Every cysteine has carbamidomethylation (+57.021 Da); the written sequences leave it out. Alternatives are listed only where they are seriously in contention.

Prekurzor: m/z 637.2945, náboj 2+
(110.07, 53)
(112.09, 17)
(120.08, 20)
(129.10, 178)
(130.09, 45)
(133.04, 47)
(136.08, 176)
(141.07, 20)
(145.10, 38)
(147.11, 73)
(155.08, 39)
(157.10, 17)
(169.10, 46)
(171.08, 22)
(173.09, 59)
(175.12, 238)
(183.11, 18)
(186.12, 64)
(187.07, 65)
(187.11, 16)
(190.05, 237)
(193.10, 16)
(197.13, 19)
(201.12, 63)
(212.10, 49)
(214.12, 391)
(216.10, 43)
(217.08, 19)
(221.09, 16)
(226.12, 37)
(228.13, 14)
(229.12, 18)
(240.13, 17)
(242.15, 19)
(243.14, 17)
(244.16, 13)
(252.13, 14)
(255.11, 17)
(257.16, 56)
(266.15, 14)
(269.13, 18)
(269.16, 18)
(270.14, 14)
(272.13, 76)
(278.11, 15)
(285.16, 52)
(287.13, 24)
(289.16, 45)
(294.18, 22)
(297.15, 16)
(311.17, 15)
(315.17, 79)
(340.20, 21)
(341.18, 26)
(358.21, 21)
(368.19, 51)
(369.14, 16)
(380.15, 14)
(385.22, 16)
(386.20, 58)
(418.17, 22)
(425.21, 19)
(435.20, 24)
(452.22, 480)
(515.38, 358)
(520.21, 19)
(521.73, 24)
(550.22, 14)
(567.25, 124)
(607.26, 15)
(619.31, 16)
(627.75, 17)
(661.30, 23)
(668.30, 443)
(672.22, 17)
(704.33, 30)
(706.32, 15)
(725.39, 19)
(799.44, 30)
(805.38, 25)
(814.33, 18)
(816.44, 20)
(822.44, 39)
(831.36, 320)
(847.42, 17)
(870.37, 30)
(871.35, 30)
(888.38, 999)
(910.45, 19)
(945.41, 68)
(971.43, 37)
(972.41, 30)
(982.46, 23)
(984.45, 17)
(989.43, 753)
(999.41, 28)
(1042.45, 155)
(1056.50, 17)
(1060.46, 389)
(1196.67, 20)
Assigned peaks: 175.12 y1; 289.16 y2; 452.22 y3; 567.25 y4; 668.30 y5; 831.36 y6; 888.38 y7; 989.43 y8; 1060.46 y9; 214.12 b3; 285.16 b4; 386.20 b5; 272.13 y2-NH3; 435.20 y3-NH3; 550.22 y4-NH3; 814.33 y6-NH3; 870.37 y7-H2O; 971.43 y8-H2O; 972.41 y8-NH3; 1042.45 y9-H2O; 521.73 y9-H2O++; 368.19 b5-H2O; 186.12 a3; 257.16 a4; 358.21 a5; 129.10 int GV-CO; 145.10 int AT-CO; 155.08 int AT-H2O; 157.10 int GV; 173.09 int AT; 193.10 int GY-CO; 217.08 int TD; 221.09 int GY; 228.13 int GVA; 278.11 int YN; 112.09 imm. R-NH3; 136.08 imm. Y
Peptide matches:
#1 GGVATGYTDYNR - confident
Modified residues: none; Chemical formula: C54H80N16O20; Monoisotopic mass: 1272.5735 Da; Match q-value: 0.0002; From protein: Spidroin-2 isoform X1 (409486, A0A7M7MP74); Residues: 136-147; Taxon: Apis mellifera

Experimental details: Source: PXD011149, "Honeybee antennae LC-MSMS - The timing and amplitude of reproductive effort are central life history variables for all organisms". Biological source: Apis mellifera. enzyme=trypsin. The mass spectrometer used for acquisition was Q Exactive.